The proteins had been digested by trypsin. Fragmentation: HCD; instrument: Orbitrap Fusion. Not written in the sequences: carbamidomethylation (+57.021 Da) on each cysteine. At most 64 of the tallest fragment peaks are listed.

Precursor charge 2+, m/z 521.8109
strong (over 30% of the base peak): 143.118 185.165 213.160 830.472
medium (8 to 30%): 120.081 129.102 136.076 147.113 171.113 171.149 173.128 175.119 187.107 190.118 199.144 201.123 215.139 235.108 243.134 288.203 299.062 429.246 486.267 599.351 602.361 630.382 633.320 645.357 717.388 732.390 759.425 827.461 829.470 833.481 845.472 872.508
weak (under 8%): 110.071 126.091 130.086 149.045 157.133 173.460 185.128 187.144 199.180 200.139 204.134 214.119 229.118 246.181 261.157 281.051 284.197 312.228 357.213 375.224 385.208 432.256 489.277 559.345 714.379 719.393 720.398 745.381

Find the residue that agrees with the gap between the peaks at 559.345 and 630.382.
The gap is 71.037, which matches alanine (A), residue mass 71.037.

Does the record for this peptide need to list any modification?
None.

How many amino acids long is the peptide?
10 residues long.

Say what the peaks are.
[(129.10, "y1-18"), (130.09, "y1-17"), (143.12, "a2"), (147.11, "y1"), (171.11, "b2"), (246.18, "y2"), (284.20, "b3"), (357.21, "y3-18"), (375.22, "y3"), (385.21, "int. IEAA"), (559.35, "y5"), (630.38, "y6"), (759.43, "y7"), (872.51, "y8")]

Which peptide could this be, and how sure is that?
AVIEAAIEVK
Match probability: 99%

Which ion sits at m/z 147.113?
m/z 147.113: y1, the last residue (K), charge 1+.

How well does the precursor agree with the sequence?
m/z (calc) = 521.8108; error = +0.2 ppm.